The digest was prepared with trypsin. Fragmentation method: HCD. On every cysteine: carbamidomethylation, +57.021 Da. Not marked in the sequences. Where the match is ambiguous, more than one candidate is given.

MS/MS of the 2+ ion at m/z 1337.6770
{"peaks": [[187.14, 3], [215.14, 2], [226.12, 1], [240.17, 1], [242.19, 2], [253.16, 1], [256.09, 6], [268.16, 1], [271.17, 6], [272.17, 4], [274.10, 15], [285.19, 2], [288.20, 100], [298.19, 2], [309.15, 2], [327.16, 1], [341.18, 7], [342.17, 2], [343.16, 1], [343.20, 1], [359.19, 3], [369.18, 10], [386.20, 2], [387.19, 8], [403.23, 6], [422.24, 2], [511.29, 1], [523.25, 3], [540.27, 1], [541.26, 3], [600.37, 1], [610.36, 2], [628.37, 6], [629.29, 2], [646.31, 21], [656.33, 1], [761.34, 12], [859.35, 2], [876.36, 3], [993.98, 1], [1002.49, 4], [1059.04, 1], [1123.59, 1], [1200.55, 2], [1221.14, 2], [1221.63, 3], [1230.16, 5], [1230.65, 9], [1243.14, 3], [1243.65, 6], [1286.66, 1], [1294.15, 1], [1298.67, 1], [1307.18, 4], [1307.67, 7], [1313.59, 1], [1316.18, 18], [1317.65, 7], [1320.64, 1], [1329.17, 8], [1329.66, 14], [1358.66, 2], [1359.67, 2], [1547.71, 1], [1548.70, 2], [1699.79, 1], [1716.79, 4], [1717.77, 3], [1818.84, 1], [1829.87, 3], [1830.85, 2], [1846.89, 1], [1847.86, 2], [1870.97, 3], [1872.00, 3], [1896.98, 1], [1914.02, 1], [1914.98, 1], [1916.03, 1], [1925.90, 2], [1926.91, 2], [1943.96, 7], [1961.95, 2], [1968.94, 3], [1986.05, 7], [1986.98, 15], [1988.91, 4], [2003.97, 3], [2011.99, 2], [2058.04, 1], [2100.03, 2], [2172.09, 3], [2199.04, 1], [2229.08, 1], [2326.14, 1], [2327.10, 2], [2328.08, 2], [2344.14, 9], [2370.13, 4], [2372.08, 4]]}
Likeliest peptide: GDTIK(carb)LPAGTIAYLANRDDNEDLR
P(correct): 40%
Other possibilities: something else (60%)
What each peak is: y2 288.20, y5 646.31, b3 274.10, prec-NH3 2+ 13C 1329.66, y6 761.34, b4-H2O 369.18, b4 387.19, prec-NH3 2+ 1329.17, y2-NH3 271.17, y22-NH3 2+ 13C 1243.65, b3-H2O 256.09, y3 403.23, y18 2+ 1002.49, b22-NH3 2370.13, a4 359.19, y22-NH3 2+ 1243.14, b5-NH3 541.26, y7 876.36, y18 2003.97, int TI-CO 187.14, y5-NH3 629.29, b19-NH3 2011.99, int TI 215.14, y3-NH3 386.20, y19-NH3 2100.03, y7-NH3 859.35, int IK(carb) 285.19, int PAGT 327.16, y19 2+ 1059.04, y13-NH3 1547.71, int PAG 226.12, b18-NH3 1896.98, int PAGTIA 511.29, b18 1914.02, b5-H2O 540.27, y18-NH3 2+ 993.98